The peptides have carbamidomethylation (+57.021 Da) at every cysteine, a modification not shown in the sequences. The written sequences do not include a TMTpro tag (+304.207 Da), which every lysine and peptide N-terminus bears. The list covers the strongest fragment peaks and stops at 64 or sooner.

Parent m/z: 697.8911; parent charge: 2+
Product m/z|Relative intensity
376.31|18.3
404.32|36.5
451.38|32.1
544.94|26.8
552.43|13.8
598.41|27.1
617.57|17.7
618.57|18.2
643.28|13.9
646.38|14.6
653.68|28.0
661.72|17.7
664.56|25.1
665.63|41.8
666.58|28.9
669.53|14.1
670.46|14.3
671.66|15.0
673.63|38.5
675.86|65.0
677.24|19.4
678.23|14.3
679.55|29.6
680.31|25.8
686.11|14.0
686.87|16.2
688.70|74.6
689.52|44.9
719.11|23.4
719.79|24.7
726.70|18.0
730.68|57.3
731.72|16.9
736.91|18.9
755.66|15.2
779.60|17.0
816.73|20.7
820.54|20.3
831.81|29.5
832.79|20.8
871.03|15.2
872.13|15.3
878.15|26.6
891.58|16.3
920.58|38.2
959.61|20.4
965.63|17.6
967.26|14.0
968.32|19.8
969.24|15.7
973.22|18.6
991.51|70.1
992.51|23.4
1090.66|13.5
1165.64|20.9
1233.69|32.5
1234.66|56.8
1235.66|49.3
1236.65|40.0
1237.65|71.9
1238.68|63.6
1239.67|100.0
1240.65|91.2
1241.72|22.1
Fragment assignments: 991.51 -> y10 | 920.58 -> y9 | 404.32 -> b1 | 679.55 -> a4 | 820.54 -> b5 | 376.31 -> a1 | 891.58 -> b6 | 670.46 -> y7-H2O
Shortlist: {"VATMLATGGNR": "99%"}
Molecular formula: C52[13C]7H104N16[15N]2O18S; Calculated mass: 1393.7672 Da; Matched intensity: 13%; Backbone bonds with an ion: 4 of 10; Protein's organism: Homo sapiens; Neutral mass: 1393.768 Da; Stretches of unproven order: T3-L5, T7-R11

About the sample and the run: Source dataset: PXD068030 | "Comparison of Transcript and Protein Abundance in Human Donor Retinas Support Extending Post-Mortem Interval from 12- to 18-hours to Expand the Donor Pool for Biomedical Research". Taxonomy: Homo sapiens. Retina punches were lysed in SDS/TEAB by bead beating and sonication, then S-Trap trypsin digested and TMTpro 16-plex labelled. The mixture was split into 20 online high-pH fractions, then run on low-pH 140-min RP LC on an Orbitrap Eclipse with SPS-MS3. Experimental condition: material: retina (macular punch inferior to fovea); mixed in multiplex: post-mortem interval 12 h and 18 h, 7 donors; fraction: high pH fraction 28% acetonitrile. Digestion enzyme: trypsin. These are CID spectra acquired on Orbitrap Eclipse. Low-resolution MS/MS; allow 0.5 m/z on fragment masses.